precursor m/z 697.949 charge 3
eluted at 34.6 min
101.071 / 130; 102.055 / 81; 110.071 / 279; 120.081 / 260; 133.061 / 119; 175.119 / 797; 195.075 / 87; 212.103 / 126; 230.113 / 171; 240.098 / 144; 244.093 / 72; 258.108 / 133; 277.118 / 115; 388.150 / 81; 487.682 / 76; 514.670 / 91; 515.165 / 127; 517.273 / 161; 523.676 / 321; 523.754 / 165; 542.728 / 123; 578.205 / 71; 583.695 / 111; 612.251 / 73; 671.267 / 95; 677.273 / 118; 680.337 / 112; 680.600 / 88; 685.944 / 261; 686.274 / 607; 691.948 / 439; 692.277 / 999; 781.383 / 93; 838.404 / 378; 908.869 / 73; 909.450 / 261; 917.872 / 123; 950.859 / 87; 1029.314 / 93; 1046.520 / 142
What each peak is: 175.12: y1, 517.27: y5, 680.34: y6, 781.38: y7, 838.40: y8, 909.45: y9, 523.75: y10^2+, 917.87: y16^2+, 612.25: y16^3+, 258.11: b2, 908.87: y16-18^2+, 240.10: b2-18, 388.15: b3-17, 1029.31: b8-17, 583.70: b9-17^2+, 950.86: b17-17^2+, 101.07: a1, 230.11: a2, 691.95: precursor-18^3+, 692.28: precursor-17^3+, 277.12: internal EF, 102.06: E immonium, 110.07: H immonium, 120.08: F immonium
Possible sequences:
  QEFEVMEDHAGTYGLGDR and a calcium ion in place of two protons (+37.947 Da), position not fixed by the fragments (toss-up, 40%)
Measured neutral mass: 2090.825 Da

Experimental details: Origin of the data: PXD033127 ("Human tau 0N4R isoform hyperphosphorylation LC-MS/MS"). Organism(s): Homo sapiens. Recorded for this sample: material: recombinant tau 0N4R protein; genotype: wild type tau; treatment: PKA then SAPK4 phosphorylation. The digesting enzyme was trypsin. Acquisition instrument: Q Exactive.